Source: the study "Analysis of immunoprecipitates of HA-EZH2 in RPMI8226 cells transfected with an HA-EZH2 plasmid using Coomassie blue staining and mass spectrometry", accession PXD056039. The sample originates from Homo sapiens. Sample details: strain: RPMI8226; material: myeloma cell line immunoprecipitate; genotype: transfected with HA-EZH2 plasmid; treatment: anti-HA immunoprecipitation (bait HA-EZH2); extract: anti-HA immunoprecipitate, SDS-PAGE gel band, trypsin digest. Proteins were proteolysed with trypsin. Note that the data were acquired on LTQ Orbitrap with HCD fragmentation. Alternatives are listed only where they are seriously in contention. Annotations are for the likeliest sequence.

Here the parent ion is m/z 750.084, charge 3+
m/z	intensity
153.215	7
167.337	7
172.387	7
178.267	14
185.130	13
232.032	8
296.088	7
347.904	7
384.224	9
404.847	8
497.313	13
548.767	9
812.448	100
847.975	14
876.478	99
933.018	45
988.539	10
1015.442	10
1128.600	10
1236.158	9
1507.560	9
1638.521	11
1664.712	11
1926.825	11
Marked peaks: y15(2+) 812.448; y17(2+) 876.478; y18(2+) 933.018; y16(2+) 847.975; b2 185.130; b5 497.313; y19-NH3(2+) 988.539; y10 1128.600; b4 384.224
Leading candidate: LAAQLGAPTSPIPDSAIVNTRR
Match probability: 0.90
Modifications: none; Share of listed intensity explained: 70%; Bond coverage: 6 of 21; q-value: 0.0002; Source protein: tRNA endonuclease ANKZF1 (ANKZF1, Q9H8Y5); Observed mass: 2247.230 Da; Order not fixed by the main ion series: L1-A2, A3-Q4, P8-I12, P13-R22